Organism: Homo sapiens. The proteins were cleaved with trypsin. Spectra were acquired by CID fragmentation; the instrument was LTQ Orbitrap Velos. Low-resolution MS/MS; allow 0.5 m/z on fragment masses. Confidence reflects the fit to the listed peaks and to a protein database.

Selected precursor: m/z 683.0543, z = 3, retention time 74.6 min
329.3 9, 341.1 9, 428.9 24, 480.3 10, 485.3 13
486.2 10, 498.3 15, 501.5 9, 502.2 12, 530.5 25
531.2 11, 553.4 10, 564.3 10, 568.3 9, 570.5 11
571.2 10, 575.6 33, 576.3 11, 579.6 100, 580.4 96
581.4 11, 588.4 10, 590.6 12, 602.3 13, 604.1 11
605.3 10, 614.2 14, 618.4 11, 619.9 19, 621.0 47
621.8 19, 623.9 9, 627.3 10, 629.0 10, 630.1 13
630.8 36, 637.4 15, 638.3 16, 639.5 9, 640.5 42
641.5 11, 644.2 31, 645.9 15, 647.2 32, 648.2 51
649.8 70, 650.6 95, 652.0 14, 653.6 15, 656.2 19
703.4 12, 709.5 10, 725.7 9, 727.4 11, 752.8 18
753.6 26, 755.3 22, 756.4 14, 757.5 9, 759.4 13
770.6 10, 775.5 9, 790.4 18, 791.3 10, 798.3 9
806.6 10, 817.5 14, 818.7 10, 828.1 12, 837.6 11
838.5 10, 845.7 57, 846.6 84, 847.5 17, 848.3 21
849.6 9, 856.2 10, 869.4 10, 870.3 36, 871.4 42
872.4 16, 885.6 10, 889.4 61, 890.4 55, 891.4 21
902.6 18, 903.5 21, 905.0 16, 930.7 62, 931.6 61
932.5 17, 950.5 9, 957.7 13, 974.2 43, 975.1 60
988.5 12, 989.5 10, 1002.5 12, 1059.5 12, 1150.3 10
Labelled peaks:
- y4, 498.3
- y9^2+, 530.5
- y10^2+, 579.6
- y17^3+, 621.0
- y5, 627.3
- y11^2+, 637.4
- b13^2+, 647.2
- y6, 755.3
- b15^2+, 775.5
- y14^2+, 817.5
- y15^2+, 845.7
- y7, 870.3
- b9, 889.4
- y16^2+, 902.6
- y17^2+, 930.7
- b10, 988.5
- y8, 1002.5
- y9, 1059.5
Best hit: VSGLGEK[+4.0251]VDVGK[+4.0251]DQEFTVK[+4.0251] - firm
Modified residues: a SILAC label on K7, a SILAC label on K12 and a SILAC label on K19; Chemical formula: C89H135[2H]12N23O31; Calculated monoisotopic mass: 2046.1387 Da; Mass error: +1.2 ppm; Bonds covered: 12 of 18; From protein: Filamin-A (FLNA, P21333); Measured neutral mass: 2046.141 Da; Residues the ladder does not order: V1-S2, E6-V8, F16-K19